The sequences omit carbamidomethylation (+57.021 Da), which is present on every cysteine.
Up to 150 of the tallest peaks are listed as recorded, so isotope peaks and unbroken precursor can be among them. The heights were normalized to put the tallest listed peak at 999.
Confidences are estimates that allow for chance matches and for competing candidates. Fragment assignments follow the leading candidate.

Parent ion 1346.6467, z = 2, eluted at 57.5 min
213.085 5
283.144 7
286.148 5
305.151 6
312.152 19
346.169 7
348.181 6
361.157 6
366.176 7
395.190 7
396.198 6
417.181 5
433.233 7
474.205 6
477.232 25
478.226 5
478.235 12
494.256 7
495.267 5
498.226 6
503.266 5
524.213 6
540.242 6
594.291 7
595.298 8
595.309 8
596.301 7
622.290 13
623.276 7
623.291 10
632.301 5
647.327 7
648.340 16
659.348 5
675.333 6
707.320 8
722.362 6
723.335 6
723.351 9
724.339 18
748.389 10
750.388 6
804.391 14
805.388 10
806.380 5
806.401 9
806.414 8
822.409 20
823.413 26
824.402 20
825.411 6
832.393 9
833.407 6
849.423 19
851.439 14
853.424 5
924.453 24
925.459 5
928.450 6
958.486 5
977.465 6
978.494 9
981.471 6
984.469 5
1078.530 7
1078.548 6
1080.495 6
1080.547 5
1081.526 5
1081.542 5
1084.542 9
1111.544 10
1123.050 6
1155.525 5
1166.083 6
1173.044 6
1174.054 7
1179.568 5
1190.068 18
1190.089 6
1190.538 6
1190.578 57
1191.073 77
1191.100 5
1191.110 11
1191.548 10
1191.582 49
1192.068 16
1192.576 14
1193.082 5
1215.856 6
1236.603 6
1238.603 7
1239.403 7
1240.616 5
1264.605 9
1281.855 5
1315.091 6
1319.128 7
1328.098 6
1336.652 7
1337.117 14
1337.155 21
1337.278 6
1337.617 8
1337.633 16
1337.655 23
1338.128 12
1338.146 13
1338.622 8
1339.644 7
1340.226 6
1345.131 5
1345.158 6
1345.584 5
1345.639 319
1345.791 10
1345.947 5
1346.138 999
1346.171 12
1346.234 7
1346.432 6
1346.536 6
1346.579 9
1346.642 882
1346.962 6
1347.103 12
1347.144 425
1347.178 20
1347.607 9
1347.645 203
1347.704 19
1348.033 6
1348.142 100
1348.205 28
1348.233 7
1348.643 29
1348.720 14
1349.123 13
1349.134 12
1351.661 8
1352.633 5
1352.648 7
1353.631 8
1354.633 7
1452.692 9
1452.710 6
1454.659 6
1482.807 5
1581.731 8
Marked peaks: y3 +NSK at 348.181; y4 +E at 477.232; y6 +GI at 647.327; y7 +T at 748.389; y8 +T at 849.423; y10 +TQ at 1078.530; y11 +T at 1179.568; y12 +G at 1236.603; y22++ at 1191.548; b5 at 622.290; b6 +T at 723.335; b7 +V at 822.409; y8-NH3 at 832.393; b7-H2O at 804.391; a2 at 283.144; a5 at 594.291; y4 isotope at 478.235; b5 isotope at 623.291; b7-H2O isotope at 805.388
Call: YFPDVTVTW[+3.9949]EVDGTTQTTGIENSK
Posterior probability: 0.85
Modified residues: oxidation to kynurenine on W9; Formula: C118H178N28O44; Precursor mass error: +8.8 ppm; Intensity explained: 5%

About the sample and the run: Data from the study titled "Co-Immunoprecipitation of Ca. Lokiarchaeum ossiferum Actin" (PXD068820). Source species: Candidatus Lokiarchaeum ossiferum. Conditions of this sample: material: formaldehyde-crosslinked cell lysate; treatment: anti-Lokiactin antibody pull-down; extract: immunoprecipitation, on-bead digest. The peptides result from digestion with trypsin. The measurements were made on timsTOF HT.